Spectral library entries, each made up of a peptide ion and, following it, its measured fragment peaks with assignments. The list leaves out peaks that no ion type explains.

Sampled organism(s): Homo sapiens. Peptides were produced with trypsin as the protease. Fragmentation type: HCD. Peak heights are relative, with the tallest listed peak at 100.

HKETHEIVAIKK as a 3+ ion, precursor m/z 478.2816
110.07 38 immonium H
129.10 100 y1-H2O
130.09 25 y1-NH3
147.11 39 y1
242.19 8 int IK
257.20 6 y2-H2O
266.16 6 b2
275.21 17 y2
284.20 5 int IVA
308.15 4 b5-H2O++
317.16 31 b5++
377.19 4 b3-H2O
381.68 53 b6++
388.29 5 y3
391.76 4 y7-H2O++
395.21 4 b3
438.22 37 b7++
459.33 13 y4
469.30 4 y8++
472.28 19 precursor-H2O+++
472.61 23 precursor-H2O+++ isotope
487.76 24 b8++
496.25 4 b4
519.81 5 y9++
523.28 53 b9++
558.40 22 y5
575.34 4 y10-H2O++
579.82 14 b10++
584.34 4 y10++
584.84 5 y10++ isotope
633.32 5 b5
643.87 4 b11++
648.39 11 y11++
671.48 16 y6
762.35 8 b6
800.53 14 y7
1045.54 13 b9
1158.64 7 b10
Assignment confidence: confident, 99%

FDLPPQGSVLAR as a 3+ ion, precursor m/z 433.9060
120.08 40 immonium F
158.09 4 y1-NH3
159.11 6 int SV-CO
175.12 21 y1
183.15 3 int LP-CO
187.11 2 int SV
195.11 10 int PP
198.12 3 int PQ-CO
211.14 3 int LP
226.12 15 int PQ
229.13 6 y2-NH3
229.66 2 y4++
235.11 11 a2
244.13 4 int GSV
246.16 15 y2
263.10 23 b2
323.17 7 int PPQ
326.17 3 int DLP
342.21 6 y3-NH3
356.71 3 y7-H2O++
359.24 47 y3
376.19 16 b3
380.19 3 int PPQG
405.23 6 y8-H2O++
405.73 5 y8-NH3++
414.24 10 y8++
445.25 9 a4
453.76 14 y9-H2O++
458.31 25 y4
462.77 22 y9++
473.24 38 b4
542.30 4 a5
545.34 17 y5
570.29 11 b5
584.35 7 y6-H2O
602.36 100 y6
712.41 3 y7-H2O
713.39 24 y7-NH3
730.42 13 y7
809.47 6 y8-H2O
827.47 12 y8
Assignment confidence: confident, 99%